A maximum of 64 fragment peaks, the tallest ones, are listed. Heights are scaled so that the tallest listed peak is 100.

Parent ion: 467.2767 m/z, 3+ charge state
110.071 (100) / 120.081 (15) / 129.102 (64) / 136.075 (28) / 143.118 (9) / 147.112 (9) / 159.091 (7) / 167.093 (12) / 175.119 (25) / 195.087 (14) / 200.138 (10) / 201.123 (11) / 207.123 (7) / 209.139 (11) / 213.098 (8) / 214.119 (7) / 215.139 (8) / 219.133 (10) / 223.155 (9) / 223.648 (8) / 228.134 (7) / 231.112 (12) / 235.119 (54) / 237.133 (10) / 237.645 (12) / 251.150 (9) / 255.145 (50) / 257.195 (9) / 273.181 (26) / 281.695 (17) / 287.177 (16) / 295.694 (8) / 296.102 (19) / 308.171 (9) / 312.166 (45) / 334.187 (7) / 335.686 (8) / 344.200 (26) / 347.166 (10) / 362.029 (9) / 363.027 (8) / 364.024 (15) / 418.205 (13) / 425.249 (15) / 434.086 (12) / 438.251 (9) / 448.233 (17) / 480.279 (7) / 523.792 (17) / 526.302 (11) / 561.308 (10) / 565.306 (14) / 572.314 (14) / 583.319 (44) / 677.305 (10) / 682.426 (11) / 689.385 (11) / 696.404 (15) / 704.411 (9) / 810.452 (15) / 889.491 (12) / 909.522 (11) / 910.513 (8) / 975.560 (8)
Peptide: KKPHVNIGTIGHV, very high
Molecular formula: C63H106N20O16 | Error: -0.9 ppm | Observed mass: 1398.808 Da | Order not shown by the fragments: H12-V13
Fragment matches: imm. H = 110.071; b2^2+ = 129.102; internal-PH = 235.119; y2 = 255.145; y3 = 312.166; y6 = 583.319; b6-NH3^2+ = 344.200; y10^2+ = 523.792; internal-PHVN = 448.233; b5-NH3^2+ = 287.177; y7 = 696.404; y8 = 810.452; y4 = 425.249; y6-H2O = 565.306; y11^2+ = 572.314; internal-GH = 195.087; b4-NH3^2+ = 237.645; internal-GH-CO = 167.093; y5 = 526.302; y9 = 909.522; internal-NI-CO = 200.138; y2-H2O = 237.133; b2 = 257.195; internal-IGH = 308.171; b6 = 704.411; internal-TI = 215.139; b9 = 975.560; b5^2+ = 295.694; internal-PH-CO = 207.123; internal-PHV = 334.187; internal-NI = 228.134; internal-VN = 214.119

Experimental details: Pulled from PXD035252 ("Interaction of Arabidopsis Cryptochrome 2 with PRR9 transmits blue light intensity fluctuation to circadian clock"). Species sampled: Arabidopsis thaliana. Recorded for this sample: genotype: PRR9:PRR9-GFP transgenic; material: seedlings; treatment: blue light 40 µmol m-2 s-1; time: 5 h blue light from ZT0 (ZT5); medium: MS medium with 3% sucrose; extract: GFP-Trap immunoprecipitation of PRR9-GFP, on-bead trypsin digest. The digesting enzyme was trypsin. Recorded with HCD fragmentation (instrument: Orbitrap Fusion Lumos).